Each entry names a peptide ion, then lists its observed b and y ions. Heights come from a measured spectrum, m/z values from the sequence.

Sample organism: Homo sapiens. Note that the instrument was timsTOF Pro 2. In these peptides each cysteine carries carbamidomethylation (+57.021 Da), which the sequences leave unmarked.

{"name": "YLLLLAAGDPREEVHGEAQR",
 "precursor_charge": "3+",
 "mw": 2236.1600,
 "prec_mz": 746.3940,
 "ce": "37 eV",
 "mz": [277.155,390.239,503.257,503.323,560.279,616.407,654.326,687.444,740.350,758.481,775.869,811.388,867.930,924.472,981.014],
 "ab": [400,633,278,870,437,381,999,433,155,281,233,533,470,688,396],
 "ion": ["b2","b3","y4","b4","y5","b5","y11^2","b6","y13^2","b7","y14^2","y15^2","y16^2","y17^2","y18^2"]}

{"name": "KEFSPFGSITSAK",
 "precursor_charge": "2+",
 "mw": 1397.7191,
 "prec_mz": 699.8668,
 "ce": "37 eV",
 "mz": [492.245,589.298,810.436,907.488,993.504,994.520,1141.589,1252.621,1270.631],
 "ab": [322,644,752,999,580,398,172,193,279],
 "ion": ["b4","b5","y8","y9","b9","y10","y11","b12","y12"]}

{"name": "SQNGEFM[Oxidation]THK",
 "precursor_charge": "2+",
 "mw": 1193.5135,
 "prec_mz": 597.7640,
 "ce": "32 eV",
 "mz": [516.205,679.323,865.387,911.356,979.430],
 "ab": [526,924,553,723,999],
 "ion": ["b5","y5","y7","b8","y8"]}

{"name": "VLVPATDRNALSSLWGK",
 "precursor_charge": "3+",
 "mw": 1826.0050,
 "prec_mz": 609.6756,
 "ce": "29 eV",
 "mz": [312.228,590.330,709.873,758.399,790.446,807.934],
 "ab": [933,311,576,999,357,688],
 "ion": ["b3","y5","y13^2","y14^2","y7","y15^2"]}

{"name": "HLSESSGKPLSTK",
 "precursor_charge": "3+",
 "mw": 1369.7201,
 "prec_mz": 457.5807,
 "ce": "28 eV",
 "mz": [251.150,335.193,338.182,448.277,545.329,554.257,560.796,562.291,641.289,698.310,730.446,817.478,826.405,904.510,1033.552,1036.542],
 "ab": [475,304,638,334,999,546,462,400,286,431,379,229,374,370,365,326],
 "ion": ["b2","y3","b3","y4","y5","b5","y11^2","b11^2","b6","b7","y7","y8","b8","y9","y10","b10"]}

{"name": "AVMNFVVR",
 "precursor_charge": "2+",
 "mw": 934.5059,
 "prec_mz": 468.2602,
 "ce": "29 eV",
 "mz": [373.256,416.196,563.265,634.367,765.408],
 "ab": [830,654,514,808,999],
 "ion": ["y3","b4","b5","y5","y6"]}

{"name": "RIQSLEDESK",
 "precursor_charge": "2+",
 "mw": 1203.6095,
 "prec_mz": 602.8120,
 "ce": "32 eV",
 "mz": [363.187,478.214,607.257,727.410,842.437,971.479,1058.511],
 "ab": [166,454,429,326,247,999,81],
 "ion": ["y3","y4","y5","b6","b7","b8","b9"]}

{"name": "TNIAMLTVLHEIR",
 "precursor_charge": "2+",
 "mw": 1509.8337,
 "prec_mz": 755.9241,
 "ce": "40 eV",
 "mz": [288.203,329.182,400.219,417.246,531.260,554.305,667.389,745.391,766.457,844.460,867.505,957.544,980.589,1094.603,1111.629,1182.666],
 "ab": [410,704,486,643,440,605,639,333,999,559,899,268,348,214,410,195],
 "ion": ["y2","b3","b4","y3","b5","y4","y5","b7","y6","b8","y7","b9","y8","b10","y9","y10"]}

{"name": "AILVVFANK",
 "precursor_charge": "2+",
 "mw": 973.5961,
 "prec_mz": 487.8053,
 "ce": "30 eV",
 "mz": [298.213,332.193,397.281,479.261,578.330,677.398,790.482],
 "ab": [125,421,368,693,602,999,719],
 "ion": ["b3","y3","b4","y4","y5","y6","y7"]}

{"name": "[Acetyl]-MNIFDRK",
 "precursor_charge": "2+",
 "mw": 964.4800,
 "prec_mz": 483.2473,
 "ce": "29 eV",
 "mz": [288.101,303.214,401.185,418.241,565.309,678.393,792.436,819.382],
 "ab": [379,299,294,440,999,618,197,292],
 "ion": ["b2","y2","b3","y3","y4","y5","y6","b6"]}